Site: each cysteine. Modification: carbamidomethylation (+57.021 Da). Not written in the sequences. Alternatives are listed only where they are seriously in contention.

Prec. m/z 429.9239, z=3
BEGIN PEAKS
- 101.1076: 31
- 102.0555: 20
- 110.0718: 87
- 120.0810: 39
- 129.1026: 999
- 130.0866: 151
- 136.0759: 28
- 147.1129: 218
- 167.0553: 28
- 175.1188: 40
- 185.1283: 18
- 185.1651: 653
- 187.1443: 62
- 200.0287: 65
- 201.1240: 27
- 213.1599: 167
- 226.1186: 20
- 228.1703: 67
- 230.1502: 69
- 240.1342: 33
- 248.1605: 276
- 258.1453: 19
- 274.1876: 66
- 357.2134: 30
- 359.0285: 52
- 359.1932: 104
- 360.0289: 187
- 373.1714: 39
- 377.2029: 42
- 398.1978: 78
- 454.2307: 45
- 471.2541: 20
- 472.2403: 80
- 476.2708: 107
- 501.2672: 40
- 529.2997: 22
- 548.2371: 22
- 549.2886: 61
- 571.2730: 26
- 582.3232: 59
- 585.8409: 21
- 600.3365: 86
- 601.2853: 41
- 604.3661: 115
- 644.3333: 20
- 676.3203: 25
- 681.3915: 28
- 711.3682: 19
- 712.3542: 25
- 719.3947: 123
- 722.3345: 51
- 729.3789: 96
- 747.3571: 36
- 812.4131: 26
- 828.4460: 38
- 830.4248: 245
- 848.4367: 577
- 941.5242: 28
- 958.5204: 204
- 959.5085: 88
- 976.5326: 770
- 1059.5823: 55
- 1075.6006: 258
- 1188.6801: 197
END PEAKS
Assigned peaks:
mz,ion
101.1076,imm(K)
102.0555,imm(E)
129.1026,y1-H2O
130.0866,y1-NH3
147.1129,y1
185.1651,a2
213.1599,b2
228.1703,int VK
230.1502,y2-H2O
240.1342,int KE-H2O
248.1605,y2
258.1453,int KE
357.2134,int VKE
359.1932,y3-H2O
373.1714,int KED
377.2029,y3
472.2403,int VKED
476.2708,y4
501.2672,int KEDK
529.2997,y9-H2O^2
585.8409,y10-H2O^2
604.3661,y5
719.3947,y6
830.4248,y7-H2O
848.4367,y7
958.5204,y8-H2O
959.5085,y8-NH3
976.5326,y8
1075.6006,y9
1188.6801,y10
Candidate peptides:
1) VLVKEDKVETK (99%)
Calculated monoisotopic mass: 1286.7446 Da | Mass error: +4.1 ppm | Bonds covered: 10 of 10 | Protein: Co-chaperonin GroES (groS, A0A0B7H2J8) | Location: 10-20 | Stretches of unproven order: none

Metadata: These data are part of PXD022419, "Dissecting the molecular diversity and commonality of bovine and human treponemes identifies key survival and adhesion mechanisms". The sample: organism: Treponema phagedenis; material: cell pellet. Digested with trypsin. Mass spectrometer used: Q Exactive.